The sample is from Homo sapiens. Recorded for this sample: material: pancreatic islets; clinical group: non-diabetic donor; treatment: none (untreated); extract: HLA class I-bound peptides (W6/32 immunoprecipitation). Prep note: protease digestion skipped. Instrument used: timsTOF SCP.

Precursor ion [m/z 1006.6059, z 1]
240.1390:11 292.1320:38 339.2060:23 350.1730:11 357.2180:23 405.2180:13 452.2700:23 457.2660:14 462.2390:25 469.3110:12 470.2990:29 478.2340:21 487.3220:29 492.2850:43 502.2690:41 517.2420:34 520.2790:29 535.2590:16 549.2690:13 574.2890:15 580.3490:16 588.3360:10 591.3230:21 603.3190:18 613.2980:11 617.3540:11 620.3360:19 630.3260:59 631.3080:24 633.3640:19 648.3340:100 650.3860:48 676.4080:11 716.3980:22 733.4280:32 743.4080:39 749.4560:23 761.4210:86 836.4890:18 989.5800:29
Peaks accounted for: y4 487.3220 | y5 +Y 650.3860 | y6 +V 749.4560 | y7 +S 836.4890 | b4 357.2180 | b5 +Y 520.2790 | b6 +Q 648.3340 | b7 +I 761.4210 | y4-H2O 469.3110 | y4-NH3 470.2990 | y5-NH3 633.3640 | b4-H2O 339.2060 | b5-H2O 502.2690 | b6-H2O 630.3260 | b6-NH3 631.3080 | b7-H2O 743.4080 | a5 492.2850 | a6 620.3360 | a7 733.4280 | precursor-NH3 989.5800 | internal YQ 292.1320 | internal SVY 350.1730 | internal YQI 405.2180 | internal SVYQ 478.2340
Peptide call: GLSVYQIKV, 99%
Calculated monoisotopic mass: 1005.5859 Da
Error: +12.7 ppm
Matched intensity: 75%
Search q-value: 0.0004
From protein: Cytoplasmic dynein 1 heavy chain 1 (DYNC1H1, Q14204)
Position in protein: 2955-2963
Taxon: Homo sapiens
Order not shown by the fragments: G1-L2, K8-V9